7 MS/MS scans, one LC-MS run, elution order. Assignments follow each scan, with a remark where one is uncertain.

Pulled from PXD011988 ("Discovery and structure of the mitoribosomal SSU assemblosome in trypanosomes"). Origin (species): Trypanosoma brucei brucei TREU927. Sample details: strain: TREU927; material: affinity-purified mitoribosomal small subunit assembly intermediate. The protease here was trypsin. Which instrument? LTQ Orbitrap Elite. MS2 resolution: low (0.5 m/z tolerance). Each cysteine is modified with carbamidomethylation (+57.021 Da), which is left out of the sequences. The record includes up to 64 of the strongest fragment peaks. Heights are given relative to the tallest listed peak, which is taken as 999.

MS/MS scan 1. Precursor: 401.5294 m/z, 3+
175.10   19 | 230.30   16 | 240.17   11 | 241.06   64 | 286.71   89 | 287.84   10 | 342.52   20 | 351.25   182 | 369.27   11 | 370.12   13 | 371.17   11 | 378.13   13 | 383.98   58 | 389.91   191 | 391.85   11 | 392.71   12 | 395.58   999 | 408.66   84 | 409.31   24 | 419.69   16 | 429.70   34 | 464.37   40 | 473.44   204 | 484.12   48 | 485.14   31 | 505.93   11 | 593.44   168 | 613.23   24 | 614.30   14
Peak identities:
286.71 → y4^2
351.25 → y5^2
408.66 → y6^2
473.44 → y7^2
464.37 → y7-18^2
241.06 → b2-17
484.12 → b4-18
613.23 → b5-18
395.58 → p-18^3
Suggested sequence: QEEDEIQRR
ID confidence: high
Monoisotopic mass: 1201.5687 Da
Neutral mass: 1201.566 Da
Residues the ladder does not order: Q1-E2, I6-R9

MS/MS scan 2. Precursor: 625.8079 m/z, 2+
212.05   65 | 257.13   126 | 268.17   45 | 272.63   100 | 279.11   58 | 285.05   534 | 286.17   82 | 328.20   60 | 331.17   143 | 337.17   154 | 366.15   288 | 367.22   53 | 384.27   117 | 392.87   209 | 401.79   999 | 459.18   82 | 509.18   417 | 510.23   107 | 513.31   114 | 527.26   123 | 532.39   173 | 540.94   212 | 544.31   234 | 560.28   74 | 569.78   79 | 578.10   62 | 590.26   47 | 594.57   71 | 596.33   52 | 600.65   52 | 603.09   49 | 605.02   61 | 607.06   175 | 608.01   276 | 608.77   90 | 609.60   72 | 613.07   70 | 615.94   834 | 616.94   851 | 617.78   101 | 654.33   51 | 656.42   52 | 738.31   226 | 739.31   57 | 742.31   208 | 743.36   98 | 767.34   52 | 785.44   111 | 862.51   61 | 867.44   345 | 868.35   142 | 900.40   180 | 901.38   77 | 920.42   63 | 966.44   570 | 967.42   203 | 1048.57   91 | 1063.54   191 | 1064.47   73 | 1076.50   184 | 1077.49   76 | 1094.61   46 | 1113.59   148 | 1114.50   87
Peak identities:
331.17 → y3
544.31 → y5
272.63 → y5^2
337.17 → y6^2
401.79 → y7^2
459.18 → y8^2
540.94 → y9^2
590.26 → y10^2
578.10 → b5
920.42 → b8
1076.50 → b10
257.13 → y2-17
527.26 → y5-17
656.42 → y6-17
785.44 → y7-17
392.87 → y7-18^2
900.40 → y8-17
1063.54 → y9-17
560.28 → b5-18
616.94 → p-18^2
901.38 → y8-17 isotope
1064.47 → y9-17 isotope
1077.49 → b10 isotope
Suggested sequence: AVYDEEGRGVR
ID confidence: high
Monoisotopic mass: 1249.6051 Da
Neutral mass: 1249.601 Da
Residues the ladder does not order: G7-R8, G9-V10

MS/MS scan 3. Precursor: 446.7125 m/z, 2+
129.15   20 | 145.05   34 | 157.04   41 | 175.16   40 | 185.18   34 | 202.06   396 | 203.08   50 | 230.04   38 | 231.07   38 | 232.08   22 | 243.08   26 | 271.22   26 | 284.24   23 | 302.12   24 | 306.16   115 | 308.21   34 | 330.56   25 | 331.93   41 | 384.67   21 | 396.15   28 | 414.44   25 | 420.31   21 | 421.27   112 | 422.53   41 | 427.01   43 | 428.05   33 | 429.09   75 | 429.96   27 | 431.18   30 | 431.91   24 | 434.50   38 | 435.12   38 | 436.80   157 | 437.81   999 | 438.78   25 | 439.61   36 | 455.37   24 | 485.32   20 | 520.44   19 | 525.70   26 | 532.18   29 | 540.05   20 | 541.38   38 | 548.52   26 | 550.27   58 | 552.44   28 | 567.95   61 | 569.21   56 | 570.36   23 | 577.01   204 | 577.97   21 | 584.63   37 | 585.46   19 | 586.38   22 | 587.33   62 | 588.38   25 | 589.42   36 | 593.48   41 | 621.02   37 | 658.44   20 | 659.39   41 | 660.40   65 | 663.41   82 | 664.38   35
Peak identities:
175.16 → y1
306.16 → y2
421.27 → y3
550.27 → y4
663.41 → y5
587.33 → b5
202.06 → a2
437.81 → p-18^2
588.38 → b5 isotope
664.38 → y5 isotope
Suggested sequence: QTLEDMR
ID confidence: medium
Neutral mass: 891.410 Da

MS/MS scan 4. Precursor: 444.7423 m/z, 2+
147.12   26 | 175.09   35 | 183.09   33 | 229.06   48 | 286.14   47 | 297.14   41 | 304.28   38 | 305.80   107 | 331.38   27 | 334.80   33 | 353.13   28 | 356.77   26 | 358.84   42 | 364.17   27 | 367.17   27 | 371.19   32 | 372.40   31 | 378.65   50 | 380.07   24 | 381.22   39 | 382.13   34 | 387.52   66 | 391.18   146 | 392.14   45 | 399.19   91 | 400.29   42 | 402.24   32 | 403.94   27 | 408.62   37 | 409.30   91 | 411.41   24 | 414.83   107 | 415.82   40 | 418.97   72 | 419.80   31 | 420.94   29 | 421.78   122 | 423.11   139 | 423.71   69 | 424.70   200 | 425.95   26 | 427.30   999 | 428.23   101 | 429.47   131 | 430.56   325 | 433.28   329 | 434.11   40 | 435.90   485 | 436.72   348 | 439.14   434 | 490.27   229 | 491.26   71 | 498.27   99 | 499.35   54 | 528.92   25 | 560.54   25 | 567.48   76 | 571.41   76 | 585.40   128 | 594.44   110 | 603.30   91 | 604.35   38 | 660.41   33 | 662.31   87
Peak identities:
175.09 → y1
304.28 → y2
391.18 → y3
490.27 → y4
603.30 → y5
399.19 → b4
498.27 → b5
585.40 → b6
381.22 → b4-18
435.90 → p-18^2
392.14 → y3 isotope
491.26 → y4 isotope
604.35 → y5 isotope
Suggested sequence: GDLLVSER
ID confidence: high
Monoisotopic mass: 887.4712 Da
Neutral mass: 887.470 Da
Residues the ladder does not order: G1-L3

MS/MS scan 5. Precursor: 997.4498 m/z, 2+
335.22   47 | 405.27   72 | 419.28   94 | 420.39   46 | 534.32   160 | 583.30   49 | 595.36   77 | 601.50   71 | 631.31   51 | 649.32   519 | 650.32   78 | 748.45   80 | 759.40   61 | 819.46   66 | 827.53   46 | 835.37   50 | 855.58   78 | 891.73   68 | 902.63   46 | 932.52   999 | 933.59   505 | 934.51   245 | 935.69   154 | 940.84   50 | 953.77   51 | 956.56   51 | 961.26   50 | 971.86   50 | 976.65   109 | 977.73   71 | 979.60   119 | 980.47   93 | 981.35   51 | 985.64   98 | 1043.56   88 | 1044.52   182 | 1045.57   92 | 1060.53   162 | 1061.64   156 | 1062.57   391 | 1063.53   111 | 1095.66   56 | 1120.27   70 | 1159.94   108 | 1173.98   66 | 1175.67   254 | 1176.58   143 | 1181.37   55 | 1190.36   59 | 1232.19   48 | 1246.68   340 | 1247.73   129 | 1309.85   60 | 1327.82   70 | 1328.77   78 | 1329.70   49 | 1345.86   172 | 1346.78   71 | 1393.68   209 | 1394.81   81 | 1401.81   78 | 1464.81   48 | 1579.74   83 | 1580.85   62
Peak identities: no ion series assigned
Suggested sequence: no confident match
Neutral mass: 1992.885 Da

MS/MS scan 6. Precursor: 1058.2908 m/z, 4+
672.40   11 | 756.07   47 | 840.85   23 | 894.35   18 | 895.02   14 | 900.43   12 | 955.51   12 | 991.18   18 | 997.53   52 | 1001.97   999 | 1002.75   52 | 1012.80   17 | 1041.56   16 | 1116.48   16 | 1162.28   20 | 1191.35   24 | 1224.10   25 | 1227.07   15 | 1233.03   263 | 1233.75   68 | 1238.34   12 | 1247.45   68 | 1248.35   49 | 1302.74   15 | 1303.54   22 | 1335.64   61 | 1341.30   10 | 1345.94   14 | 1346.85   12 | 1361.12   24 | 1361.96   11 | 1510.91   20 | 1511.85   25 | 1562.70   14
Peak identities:
756.07 → y14^2
840.85 → y16^2
1233.03 → y35^3
1361.12 → b26^2
Suggested sequence: LNPPIPSYINPSAADGMYVLHALDGIPVASQQEVSLHMGK
ID confidence: fairly high
Monoisotopic mass: 4229.1289 Da
Neutral mass: 4229.134 Da
Residues the ladder does not order: L1-I5, P6-D24, G25-I26, P27-K40

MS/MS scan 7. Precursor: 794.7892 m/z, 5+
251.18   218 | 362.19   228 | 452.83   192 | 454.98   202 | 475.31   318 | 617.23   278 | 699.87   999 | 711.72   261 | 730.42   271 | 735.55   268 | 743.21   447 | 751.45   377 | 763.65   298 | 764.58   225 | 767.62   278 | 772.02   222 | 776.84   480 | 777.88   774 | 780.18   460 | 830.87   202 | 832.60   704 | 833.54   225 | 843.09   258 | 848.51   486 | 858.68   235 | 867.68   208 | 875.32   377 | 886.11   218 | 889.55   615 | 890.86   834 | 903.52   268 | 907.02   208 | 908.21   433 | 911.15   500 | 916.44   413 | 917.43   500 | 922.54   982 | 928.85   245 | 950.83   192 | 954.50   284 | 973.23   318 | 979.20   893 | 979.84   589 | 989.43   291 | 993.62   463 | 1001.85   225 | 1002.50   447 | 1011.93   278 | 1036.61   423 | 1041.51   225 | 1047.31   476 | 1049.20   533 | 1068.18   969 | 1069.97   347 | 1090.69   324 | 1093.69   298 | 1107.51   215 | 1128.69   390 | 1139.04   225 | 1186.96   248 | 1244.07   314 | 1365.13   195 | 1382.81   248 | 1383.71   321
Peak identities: no ion series assigned
Suggested sequence: unidentified
Neutral mass: 3968.910 Da